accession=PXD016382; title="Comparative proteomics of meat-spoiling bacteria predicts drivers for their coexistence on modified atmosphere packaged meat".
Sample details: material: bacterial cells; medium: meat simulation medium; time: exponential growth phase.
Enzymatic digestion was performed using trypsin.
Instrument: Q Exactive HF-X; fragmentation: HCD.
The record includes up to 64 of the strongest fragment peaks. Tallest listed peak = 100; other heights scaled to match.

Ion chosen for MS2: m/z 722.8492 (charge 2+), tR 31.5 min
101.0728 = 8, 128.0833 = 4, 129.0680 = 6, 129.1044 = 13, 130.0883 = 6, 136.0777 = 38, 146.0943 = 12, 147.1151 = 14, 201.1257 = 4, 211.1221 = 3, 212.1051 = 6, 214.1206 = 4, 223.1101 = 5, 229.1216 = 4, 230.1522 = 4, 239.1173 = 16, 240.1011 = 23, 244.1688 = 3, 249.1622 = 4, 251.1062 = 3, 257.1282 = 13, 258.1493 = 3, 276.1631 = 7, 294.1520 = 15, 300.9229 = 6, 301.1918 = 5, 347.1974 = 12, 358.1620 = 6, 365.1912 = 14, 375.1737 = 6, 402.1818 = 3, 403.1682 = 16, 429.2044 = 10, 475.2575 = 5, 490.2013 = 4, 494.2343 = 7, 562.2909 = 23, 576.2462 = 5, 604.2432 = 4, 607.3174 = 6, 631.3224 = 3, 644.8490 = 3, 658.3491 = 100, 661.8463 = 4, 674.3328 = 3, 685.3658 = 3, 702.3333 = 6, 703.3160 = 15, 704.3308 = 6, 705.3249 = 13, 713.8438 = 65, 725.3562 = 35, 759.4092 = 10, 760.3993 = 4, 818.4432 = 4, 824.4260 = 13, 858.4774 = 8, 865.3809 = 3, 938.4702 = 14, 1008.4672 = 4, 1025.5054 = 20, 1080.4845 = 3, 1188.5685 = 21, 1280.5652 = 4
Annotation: 147.1151 -> y1 +K | 347.1974 -> y3 +AE | 475.2575 -> y4 +Q | 562.2909 -> y5 +S | 725.3562 -> y6 +Y | 824.4260 -> y7 +V | 938.4702 -> y8 +N | 1025.5054 -> y9 +S | 1188.5685 -> y10 +Y | 257.1282 -> b2 +QQ | 129.1044 -> y1-H2O | 130.0883 -> y1-NH3 | 258.1493 -> y2-H2O | 239.1173 -> b2-H2O | 240.1011 -> b2-NH3 | 402.1818 -> b3-H2O | 403.1682 -> b3-NH3 | 490.2013 -> b4-NH3 | 604.2432 -> b5-NH3 | 702.3333 -> b6-H2O | 703.3160 -> b6-NH3 | 1080.4845 -> b9-H2O | 1280.5652 -> b11-H2O | 101.0728 -> a1 | 713.8438 -> prec-H2O++ | 214.1206 -> NV internal | 223.1101 -> YS-CO internal | 251.1062 -> YS internal | 136.0777 -> imm Y
Putative peptide: QQYSNVYSQAEK, 99%
PTMs: none
Calculated mass: 1443.6630 Da
Error: +14.4 ppm
Share of listed intensity explained: 57%
Backbone bonds with an ion: 9 of 11
Protein: ATP-dependent protease ATPase subunit HslU (hslU, A0AAW8RD43)
Protein's organism: Carnobacterium divergens
Measured neutral mass: 1443.684 Da
Order not fixed by the main ion series: A10-E11